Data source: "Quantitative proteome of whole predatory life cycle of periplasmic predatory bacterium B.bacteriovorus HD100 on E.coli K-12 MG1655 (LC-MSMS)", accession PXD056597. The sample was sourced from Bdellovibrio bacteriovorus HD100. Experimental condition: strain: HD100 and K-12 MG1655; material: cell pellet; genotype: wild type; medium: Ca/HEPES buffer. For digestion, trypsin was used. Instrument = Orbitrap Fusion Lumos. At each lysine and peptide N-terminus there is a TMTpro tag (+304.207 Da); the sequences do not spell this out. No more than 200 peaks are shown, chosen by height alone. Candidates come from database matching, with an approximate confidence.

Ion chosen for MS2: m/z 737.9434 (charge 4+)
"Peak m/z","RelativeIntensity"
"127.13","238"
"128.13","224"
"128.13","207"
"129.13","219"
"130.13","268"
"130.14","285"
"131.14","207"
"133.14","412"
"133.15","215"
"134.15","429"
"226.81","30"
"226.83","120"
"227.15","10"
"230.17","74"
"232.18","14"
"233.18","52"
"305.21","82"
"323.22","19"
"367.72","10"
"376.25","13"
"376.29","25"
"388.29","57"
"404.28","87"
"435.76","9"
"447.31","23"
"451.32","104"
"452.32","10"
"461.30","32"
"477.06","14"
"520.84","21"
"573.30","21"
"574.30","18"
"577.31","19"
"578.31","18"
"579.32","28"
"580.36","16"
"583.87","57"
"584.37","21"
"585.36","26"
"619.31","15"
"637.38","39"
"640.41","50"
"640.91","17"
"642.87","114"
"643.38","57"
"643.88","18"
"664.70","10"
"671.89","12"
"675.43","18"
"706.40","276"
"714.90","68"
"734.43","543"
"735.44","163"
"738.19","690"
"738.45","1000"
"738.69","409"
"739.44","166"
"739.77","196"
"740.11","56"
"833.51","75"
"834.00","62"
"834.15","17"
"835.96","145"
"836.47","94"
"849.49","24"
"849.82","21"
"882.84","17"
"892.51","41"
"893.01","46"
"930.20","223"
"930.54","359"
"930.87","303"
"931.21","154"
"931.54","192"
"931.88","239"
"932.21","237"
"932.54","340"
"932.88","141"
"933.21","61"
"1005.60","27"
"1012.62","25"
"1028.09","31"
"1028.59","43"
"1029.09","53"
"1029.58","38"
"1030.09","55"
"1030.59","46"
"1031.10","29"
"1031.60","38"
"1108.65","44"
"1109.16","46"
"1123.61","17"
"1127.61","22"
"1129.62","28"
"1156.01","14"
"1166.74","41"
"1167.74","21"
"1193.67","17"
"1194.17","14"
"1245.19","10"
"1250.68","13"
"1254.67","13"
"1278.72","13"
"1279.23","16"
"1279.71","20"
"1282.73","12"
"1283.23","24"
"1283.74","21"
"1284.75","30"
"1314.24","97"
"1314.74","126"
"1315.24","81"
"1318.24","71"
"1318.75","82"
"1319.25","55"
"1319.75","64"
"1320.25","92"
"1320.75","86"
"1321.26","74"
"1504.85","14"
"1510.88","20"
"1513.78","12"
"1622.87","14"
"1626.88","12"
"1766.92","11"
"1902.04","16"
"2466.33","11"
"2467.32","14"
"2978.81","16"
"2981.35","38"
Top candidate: VGKFENGSIEIKPGEK (prob. 99%)
Elemental formula: C109[13C]28H226N24[15N]8O37 | Calculated mass: 2947.7489 Da | Error: -1.5 ppm | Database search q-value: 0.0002 | Source protein: Pyruvate kinase (pykA, Q6MLB5) | Protein positions: 77-92 | Observed mass: 2947.744 Da
Ions assigned: [(451.32, "y1 +K"), (580.36, "y2 +E"), (637.38, "y3 +G"), (734.43, "y4 +P"), (367.72, "y4^2"), (1166.74, "y5 +K"), (583.87, "y5^2"), (640.41, "y6^2 +I"), (833.51, "y10^2"), (1028.59, "y13^2 +FEN"), (404.28, "b1 +V"), (461.30, "b2 +G"), (447.31, "b3^2 +K"), (520.84, "b4^2 +F"), (585.36, "b5^2 +E"), (376.29, "a1"), (675.43, "EIK internal"), (305.21, "intact tag"), (127.13, "tag reporter"), (128.13, "tag reporter"), (128.13, "tag reporter"), (129.13, "tag reporter"), (130.13, "tag reporter"), (130.14, "tag reporter"), (131.14, "tag reporter"), (133.14, "tag reporter"), (133.15, "tag reporter"), (134.15, "tag reporter"), (584.37, "y5^2 isotope"), (640.91, "y6^2 isotope"), (735.44, "y4 isotope"), (834.00, "y10^2 isotope"), (1029.09, "y13^2 isotope"), (1167.74, "y5 isotope")]